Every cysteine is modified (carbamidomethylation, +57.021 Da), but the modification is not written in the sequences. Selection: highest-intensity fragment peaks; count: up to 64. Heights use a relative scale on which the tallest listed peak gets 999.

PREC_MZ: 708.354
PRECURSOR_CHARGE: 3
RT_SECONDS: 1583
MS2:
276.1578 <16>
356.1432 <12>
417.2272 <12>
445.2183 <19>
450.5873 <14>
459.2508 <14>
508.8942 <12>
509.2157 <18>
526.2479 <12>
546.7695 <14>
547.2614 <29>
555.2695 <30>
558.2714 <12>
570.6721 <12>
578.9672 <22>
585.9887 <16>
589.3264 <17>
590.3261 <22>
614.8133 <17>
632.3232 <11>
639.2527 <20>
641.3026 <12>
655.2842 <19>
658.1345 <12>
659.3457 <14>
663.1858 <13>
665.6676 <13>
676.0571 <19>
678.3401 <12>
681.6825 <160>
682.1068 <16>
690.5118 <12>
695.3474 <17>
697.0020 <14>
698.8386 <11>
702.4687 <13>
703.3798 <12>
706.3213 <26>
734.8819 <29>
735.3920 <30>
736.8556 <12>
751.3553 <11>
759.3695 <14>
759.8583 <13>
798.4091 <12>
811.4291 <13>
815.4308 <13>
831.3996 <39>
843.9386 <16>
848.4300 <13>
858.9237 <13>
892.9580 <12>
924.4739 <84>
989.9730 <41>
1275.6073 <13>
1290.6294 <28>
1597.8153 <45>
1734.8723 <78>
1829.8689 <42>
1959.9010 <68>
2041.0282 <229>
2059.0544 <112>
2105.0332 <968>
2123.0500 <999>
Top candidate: QM(ox)LHEIGREPTPEELAEK
Conf.: strong
PTMs: oxidation on M2
Chemical formula: C90H147N25O32S
Theoretical neutral mass: 2122.0365 Da
Explained intensity: 43%
Cleavages seen: 9 of 17
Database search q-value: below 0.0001
Source protein: RNA polymerase sigma factor RpoD (rpoD, P52324)
Protein's organism: Caulobacter vibrioides
Neutral mass: 2122.040 Da
Stretches of unproven order: G7-T11, P12-E13, E14-A16, E17-K18
Marked peaks: y2 +EK at 276.1578, y5 +ELA at 589.3264, y7 +PE at 815.4308, y12^2 at 678.3401, y13^2 +I at 734.8819, y14 +E at 1597.8153, y15 +H at 1734.8723, y16^2 +L at 924.4739, y17^3 +M(ox) at 665.6676, b4 at 526.2479, b5 +E at 655.2842, y15-H2O^2 at 858.9237, b4-NH3 at 509.2157, b6-NH3 at 751.3553, b9-H2O^2 at 546.7695, b9-NH3^2 at 547.2614, b11-H2O at 1290.6294, b13-NH3^2 at 759.3695, b16-H2O at 1829.8689, b17-NH3 at 1959.9010, p at 2123.0500

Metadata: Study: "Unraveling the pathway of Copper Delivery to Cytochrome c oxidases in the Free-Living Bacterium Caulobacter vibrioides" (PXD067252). Material from Caulobacter vibrioides NA1000 was analysed. Sample details: strain: NA1000; material: whole cells. Proteins were digested with trypsin. Spectrometer: timsTOF Pro.